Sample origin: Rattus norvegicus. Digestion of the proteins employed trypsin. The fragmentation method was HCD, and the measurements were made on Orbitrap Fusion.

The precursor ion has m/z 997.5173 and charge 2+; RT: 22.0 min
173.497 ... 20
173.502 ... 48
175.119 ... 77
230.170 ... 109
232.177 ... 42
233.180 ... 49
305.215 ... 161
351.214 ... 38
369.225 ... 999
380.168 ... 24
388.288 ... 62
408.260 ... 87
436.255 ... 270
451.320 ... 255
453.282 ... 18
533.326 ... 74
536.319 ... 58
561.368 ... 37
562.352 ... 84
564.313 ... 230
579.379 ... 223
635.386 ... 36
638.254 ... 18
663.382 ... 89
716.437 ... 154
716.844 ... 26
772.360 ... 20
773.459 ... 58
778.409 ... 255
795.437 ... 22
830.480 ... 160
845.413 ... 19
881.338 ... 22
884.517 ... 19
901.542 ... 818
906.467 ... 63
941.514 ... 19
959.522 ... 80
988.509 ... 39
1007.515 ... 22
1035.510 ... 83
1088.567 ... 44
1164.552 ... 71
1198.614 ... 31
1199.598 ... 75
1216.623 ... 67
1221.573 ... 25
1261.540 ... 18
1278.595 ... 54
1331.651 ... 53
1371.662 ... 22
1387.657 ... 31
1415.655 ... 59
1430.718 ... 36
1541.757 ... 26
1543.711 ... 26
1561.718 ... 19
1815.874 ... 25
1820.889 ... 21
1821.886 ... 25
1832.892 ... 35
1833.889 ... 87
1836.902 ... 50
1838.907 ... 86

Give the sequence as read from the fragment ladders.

Neutral mass 1993.020 Da (precursor m/z 997.5173, 2+).

For the y series, read from the C-terminus and start from water plus a proton (19.018):
y1 451.320: +432.302 = K(+304.21)
y2 579.379: +128.059 = Q
y3 716.437: +137.058 = H
y4 773.459: +57.022 = G
y5 830.480: +57.021 = G
y6 959.522: +129.042 = E
y7 1088.567: +129.045 = E
y8 1216.623: +128.056 = Q
y9 1331.651: +115.028 = D
y10 1430.718: +99.067 = V
How far from the last y ion to MH+? 563.31 = a gap that fits C(+57.02) + V, or M + Q, after taking off the terminal +304.21 (order open)

The b ladder begins at 1.007 (a proton) and is read from the N-terminus:
b1 436.255: +435.248 = M with the terminal +304.21
b2 564.313: +128.058 = Q
b3 663.382: +99.069 = V
b4 778.409: +115.027 = D
b5 906.467: +128.058 = Q
b6 1035.510: +129.043 = E
b7 1164.552: +129.042 = E
b8 1221.573: +57.021 = G
b9 1278.595: +57.022 = G
b10 1415.655: +137.060 = H
b11 1543.711: +128.056 = Q
From the last b ion to the whole peptide (MH+, less water): 432.31 = K(+304.21)

The peptide comes out as [TMTpro]-MQVDQEEGGHQK[TMTpro], calculated mass 1993.018 Da.

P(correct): 0.99
Fragment annotation:
| m/z | ion |
|---|---|
| 451.320 | y1 |
| 579.379 | y2 |
| 716.437 | y3 |
| 773.459 | y4 |
| 830.480 | y5 |
| 959.522 | y6 |
| 1088.567 | y7 |
| 1216.623 | y8 |
| 1331.651 | y9 |
| 1430.718 | y10 |
| 436.255 | b1 |
| 564.313 | b2 |
| 663.382 | b3 |
| 778.409 | b4 |
| 906.467 | b5 |
| 1035.510 | b6 |
| 1164.552 | b7 |
| 1221.573 | b8 |
| 1278.595 | b9 |
| 1415.655 | b10 |
| 1543.711 | b11 |
| 772.360 | b11++ |
| 561.368 | y2-H2O |
| 562.352 | y2-NH3 |
| 941.514 | y6-H2O |
| 1198.614 | y8-H2O |
| 1199.598 | y8-NH3 |
| 1541.757 | y11-NH3 |
| 408.260 | a1 |
| 536.319 | a2 |
| 635.386 | a3 |
| 1007.515 | a6 |
| 1387.657 | a10 |
| 988.509 | prec-H2O++ |
| 380.168 | int(GGHQ) |
| 305.215 | cleaved tag |